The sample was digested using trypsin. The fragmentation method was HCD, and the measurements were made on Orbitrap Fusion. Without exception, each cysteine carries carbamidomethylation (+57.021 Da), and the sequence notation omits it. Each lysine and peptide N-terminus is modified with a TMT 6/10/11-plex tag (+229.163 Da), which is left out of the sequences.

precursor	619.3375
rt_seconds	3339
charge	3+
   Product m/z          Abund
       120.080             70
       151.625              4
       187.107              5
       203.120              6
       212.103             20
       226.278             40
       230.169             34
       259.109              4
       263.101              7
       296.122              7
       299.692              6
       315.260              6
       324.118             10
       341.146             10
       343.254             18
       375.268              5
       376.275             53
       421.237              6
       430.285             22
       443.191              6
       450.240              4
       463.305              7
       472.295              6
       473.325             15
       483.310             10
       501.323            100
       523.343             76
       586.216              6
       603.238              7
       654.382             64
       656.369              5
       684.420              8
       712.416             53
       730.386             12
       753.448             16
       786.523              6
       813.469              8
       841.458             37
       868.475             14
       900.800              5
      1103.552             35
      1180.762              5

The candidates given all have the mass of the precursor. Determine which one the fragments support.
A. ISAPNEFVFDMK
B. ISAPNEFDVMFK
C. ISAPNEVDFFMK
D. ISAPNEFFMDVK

B; ISAPNEFDVMFK.

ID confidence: very strong
Ions assigned: F immonium (120.080) | int. PN (212.103) | whole tag (230.169) | int. FD (263.101) | a1 (315.260) | int. PNE (341.146) | b1 (343.254) | y1 (376.275) | b2 (430.285) | a3 (473.325) | b3-H2O (483.310) | b3 (501.323) | y2 (523.343) | int. PNEFD (603.238) | y3 (654.382) | a5 (684.420) | b5 (712.416) | y4 (753.448) | a6 (813.469) | b6 (841.458) | y5 (868.475) | b8 (1103.552)